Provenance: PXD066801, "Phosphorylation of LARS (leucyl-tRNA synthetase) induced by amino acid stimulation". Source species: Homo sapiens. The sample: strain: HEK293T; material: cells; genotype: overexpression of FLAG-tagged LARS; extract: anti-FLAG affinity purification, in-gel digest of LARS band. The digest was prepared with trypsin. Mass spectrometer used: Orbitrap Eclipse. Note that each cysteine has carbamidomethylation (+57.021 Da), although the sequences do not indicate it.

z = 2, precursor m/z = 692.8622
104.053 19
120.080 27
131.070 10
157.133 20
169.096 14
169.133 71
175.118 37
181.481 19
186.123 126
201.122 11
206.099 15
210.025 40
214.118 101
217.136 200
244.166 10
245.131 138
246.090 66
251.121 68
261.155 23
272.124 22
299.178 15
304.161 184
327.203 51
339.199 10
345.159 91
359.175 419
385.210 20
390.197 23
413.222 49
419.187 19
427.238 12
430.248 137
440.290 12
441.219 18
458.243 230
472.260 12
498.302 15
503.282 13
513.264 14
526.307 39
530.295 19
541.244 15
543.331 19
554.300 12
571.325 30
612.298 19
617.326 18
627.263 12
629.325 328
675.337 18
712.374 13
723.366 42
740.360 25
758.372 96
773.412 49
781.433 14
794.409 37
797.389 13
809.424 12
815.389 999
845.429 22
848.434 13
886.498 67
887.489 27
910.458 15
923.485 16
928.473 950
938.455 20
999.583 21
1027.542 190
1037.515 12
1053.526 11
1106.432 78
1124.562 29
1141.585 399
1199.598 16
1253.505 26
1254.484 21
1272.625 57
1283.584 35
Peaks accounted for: 169.096 -> b2-NH3+, 175.118 -> y1+, 186.123 -> b2+, 304.161 -> y2+, 419.187 -> y3+, 740.360 -> y6-H2O+, 758.372 -> y6+, 1199.598 -> y10+
Peptide call: KGDNLVNKPDER
Confidence in the match: 0.90
Mods: none; Elemental formula: C57H97N19O21; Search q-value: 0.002; From protein: DNA-binding protein RFXANK (RFXANK, O14593); Protein's organism: Homo sapiens; Order not shown by the fragments: K1-G2, D3-V6, N7-P9
Probable second peptide in the scan: IMNVIGEPIDER (2+), giving 245.131 -> b2+, 359.175 -> b3+, 458.243 -> b4+, 571.325 -> b5+, 629.325 -> y5+, 815.389 -> y7+, 928.473 -> y8+, 1027.542 -> y9+, 1141.585 -> y10+, 1272.625 -> y11+